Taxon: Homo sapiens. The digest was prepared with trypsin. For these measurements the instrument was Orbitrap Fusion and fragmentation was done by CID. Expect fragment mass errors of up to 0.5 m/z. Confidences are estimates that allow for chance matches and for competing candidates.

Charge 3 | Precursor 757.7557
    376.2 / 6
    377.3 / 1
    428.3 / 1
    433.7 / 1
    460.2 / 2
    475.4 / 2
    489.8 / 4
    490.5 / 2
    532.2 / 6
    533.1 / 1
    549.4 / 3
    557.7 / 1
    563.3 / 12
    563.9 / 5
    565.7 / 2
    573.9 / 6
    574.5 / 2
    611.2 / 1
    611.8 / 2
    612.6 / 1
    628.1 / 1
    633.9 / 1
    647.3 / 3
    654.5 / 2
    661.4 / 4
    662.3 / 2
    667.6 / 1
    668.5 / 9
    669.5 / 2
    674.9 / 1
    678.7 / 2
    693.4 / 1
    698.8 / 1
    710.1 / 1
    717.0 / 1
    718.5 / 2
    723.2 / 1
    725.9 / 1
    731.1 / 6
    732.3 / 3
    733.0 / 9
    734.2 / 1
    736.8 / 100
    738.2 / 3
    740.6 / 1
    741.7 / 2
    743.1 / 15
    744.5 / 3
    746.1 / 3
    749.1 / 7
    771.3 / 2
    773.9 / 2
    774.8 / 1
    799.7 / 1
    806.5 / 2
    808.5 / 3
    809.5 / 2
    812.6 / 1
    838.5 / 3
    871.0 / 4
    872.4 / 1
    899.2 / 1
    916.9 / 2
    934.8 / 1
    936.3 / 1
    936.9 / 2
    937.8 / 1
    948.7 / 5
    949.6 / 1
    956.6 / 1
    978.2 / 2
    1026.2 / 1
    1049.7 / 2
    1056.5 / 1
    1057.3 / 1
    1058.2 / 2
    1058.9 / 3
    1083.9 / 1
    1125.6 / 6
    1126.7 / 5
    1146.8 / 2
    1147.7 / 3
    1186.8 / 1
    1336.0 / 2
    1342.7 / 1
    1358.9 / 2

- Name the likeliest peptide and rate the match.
  (+229.16)-C(+45.99)K(+229.16)ELFPIQM(+15.99)EGVK(+229.16), probability 0.99

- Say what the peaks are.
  {"b5++": 563.3, "b7++": 668.5, "y1+": 376.2, "y8++": 573.9, "y3+": 532.2, "b5+": 1125.6, "b12++": 948.7, "y4+": 661.4, "b4++": 489.8, "y5+": 808.5, "y9++": 647.3, "b6++": 611.8, "y2+": 475.4, "y4+ isotope": 662.3, "y5+ isotope": 809.5, "y3+ isotope": 533.1, "y1+ isotope": 377.3}

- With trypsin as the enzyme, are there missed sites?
  1 left uncut: after K2.

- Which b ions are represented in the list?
  b4, b5, b6, b7 and b12.

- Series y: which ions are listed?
  y1, y2, y3, y4, y5, y8 and y9.

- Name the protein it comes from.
  Mitochondrial import receptor subunit TOM40 homolog (TOMM40, O96008), residues 90 to 102.